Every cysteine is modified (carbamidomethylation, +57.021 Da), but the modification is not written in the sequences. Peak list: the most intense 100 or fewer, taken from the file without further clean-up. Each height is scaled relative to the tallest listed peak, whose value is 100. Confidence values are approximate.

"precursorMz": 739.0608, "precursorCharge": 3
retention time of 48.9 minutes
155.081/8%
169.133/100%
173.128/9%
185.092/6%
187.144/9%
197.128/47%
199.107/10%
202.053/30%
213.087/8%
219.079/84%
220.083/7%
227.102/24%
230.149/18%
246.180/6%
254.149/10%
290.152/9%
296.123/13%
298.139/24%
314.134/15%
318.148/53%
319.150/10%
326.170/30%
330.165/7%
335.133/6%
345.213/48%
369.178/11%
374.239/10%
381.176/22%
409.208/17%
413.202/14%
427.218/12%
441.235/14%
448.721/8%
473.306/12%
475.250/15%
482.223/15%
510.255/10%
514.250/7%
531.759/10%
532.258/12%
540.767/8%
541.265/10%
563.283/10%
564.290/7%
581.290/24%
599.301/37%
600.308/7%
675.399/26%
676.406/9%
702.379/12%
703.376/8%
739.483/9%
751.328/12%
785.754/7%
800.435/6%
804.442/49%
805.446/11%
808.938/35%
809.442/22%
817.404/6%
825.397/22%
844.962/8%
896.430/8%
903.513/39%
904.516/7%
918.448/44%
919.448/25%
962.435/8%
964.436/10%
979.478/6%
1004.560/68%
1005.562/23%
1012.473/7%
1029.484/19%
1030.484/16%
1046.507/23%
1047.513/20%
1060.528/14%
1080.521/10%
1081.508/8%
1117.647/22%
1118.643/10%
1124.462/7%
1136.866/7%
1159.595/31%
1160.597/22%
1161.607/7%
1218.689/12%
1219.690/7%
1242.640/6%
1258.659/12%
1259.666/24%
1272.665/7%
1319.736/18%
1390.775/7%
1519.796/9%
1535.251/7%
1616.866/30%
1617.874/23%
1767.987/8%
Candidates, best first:
  PVETTAPEATTLTVETTKPTK	near certain
Formula: C96H163N23O36; Calculated monoisotopic mass: 2214.1631 Da; Intensity explained: 51%; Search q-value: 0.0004; Precursor neutral mass: 2214.161 Da; Order taken from the database: P1-V2, T5-A6, P7-E8, P19-K21
Fragment assignments: 169.133 = a2; 197.128 = b2; 199.107 = int(PT); 227.102 = int(PE); 230.149 = y2-H2O; 298.139 = int(APE); 326.170 = b3; 330.165 = int(VET); 345.213 = y3; 369.178 = int(APEA); 409.208 = b4-H2O; 427.218 = b4; 473.306 = y4; 510.255 = b5-H2O; 581.290 = b6-H2O; 599.301 = b6; 600.308 = b6 13C; 675.399 = y6; 676.406 = y6 13C; 804.442 = y7; 805.446 = y7 13C; 808.938 = y15²⁺; 809.442 = y15²⁺ 13C; 825.397 = b8; 896.430 = b9; 903.513 = y8; 904.516 = y8 13C; 979.478 = b10-H2O; 1004.560 = y9; 1005.562 = y9 13C; 1080.521 = b11-H2O; 1117.647 = y10; 1118.643 = y10 13C; 1218.689 = y11; 1219.690 = y11 13C; 1319.736 = y12; 1390.775 = y13; 1616.866 = y15; 1617.874 = y15 13C

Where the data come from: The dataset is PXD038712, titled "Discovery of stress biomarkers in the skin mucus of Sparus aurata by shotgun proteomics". organism=Sparus aurata. Sample conditions: material: skin mucus; treatment: hypoxia. The proteins had been digested by trypsin. Note that the instrument was Q Exactive.